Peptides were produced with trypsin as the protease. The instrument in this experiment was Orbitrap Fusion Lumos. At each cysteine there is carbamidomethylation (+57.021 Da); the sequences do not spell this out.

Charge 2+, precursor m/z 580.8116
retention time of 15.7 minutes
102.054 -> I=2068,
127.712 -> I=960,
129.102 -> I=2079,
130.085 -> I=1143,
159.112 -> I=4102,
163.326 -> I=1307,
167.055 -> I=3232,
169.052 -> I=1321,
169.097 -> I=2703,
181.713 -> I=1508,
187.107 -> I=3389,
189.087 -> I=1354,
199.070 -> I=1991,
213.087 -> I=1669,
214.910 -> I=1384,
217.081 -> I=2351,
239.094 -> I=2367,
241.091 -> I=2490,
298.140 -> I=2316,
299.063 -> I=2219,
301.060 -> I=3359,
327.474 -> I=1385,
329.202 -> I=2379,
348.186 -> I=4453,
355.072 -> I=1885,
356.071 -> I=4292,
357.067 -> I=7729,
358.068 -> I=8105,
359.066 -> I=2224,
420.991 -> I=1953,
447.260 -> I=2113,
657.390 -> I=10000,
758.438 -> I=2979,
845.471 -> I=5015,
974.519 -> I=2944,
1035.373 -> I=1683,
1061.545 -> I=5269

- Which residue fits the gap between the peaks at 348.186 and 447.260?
  The gap equals 99.074 and corresponds to valine (V), which has a residue mass of 99.068.

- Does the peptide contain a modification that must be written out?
  No modifications to list.

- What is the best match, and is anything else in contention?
  VSESTPLVSGGK
P(correct): 99%

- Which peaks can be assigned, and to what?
  102.05 → imm E
129.10 → y1-H2O
130.09 → y1-NH3
159.11 → a2
169.10 → b2-H2O
187.11 → b2
189.09 → internal-ST
199.07 → internal-SE-H2O
217.08 → internal-SE
298.14 → b3-H2O
329.20 → y7^2+
348.19 → y4
447.26 → y5
657.39 → y7
758.44 → y8
845.47 → y9
974.52 → y10
1061.55 → y11

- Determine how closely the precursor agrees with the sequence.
  The mass error is +0.2 ppm, as the calculated m/z is 580.8115.

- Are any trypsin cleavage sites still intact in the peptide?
  It has none.

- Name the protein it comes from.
  LOC733268 protein (LOC733268, Q4V7H4), residues 72 to 83; the same sequence is also encoded elsewhere (other genes: 1).